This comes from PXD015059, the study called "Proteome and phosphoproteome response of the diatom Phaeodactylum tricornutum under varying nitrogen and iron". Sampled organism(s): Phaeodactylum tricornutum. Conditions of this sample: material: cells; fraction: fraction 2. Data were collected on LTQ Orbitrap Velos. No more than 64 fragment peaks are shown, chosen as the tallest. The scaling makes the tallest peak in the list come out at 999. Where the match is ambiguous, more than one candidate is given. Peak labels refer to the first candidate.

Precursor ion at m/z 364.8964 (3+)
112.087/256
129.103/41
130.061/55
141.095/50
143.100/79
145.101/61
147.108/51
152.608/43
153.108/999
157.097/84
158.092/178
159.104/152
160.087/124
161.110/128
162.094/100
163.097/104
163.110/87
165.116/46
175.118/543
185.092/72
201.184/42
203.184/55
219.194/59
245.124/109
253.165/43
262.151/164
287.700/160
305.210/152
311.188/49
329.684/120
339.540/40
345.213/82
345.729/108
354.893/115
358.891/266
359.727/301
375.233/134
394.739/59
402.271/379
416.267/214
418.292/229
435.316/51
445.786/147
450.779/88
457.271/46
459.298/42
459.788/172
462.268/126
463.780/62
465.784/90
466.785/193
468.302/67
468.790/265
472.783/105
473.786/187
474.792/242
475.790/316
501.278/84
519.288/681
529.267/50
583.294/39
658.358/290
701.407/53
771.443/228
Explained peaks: y1 175.118 | y2 262.151 | y3 375.233 | y4 462.268 | y5 519.288 | b1 418.292 | b2^2+ 287.700 | b4^2+ 359.727 | b5^2+ 416.267 | b6^2+ 459.788 | y1-NH3 158.092 | y2-NH3 245.124 | y5-H2O 501.278 | y6-NH3 658.358 | y6-NH3^2+ 329.684 | b4-NH3 701.407 | b6-H2O^2+ 450.779 | parent-H2O^3+ 358.891 | immonium R-NH3 112.087 | intact tag 305.210
Suggested sequence: [iTRAQ8plex]-LRGSISR (confidence 0.99)
Modified residues: an iTRAQ 8-plex tag on the N-terminus; Mass error: -4.0 ppm; Bonds covered: 6 of 6; Precursor neutral mass: 1091.667 Da; Order not fixed by the main ion series: none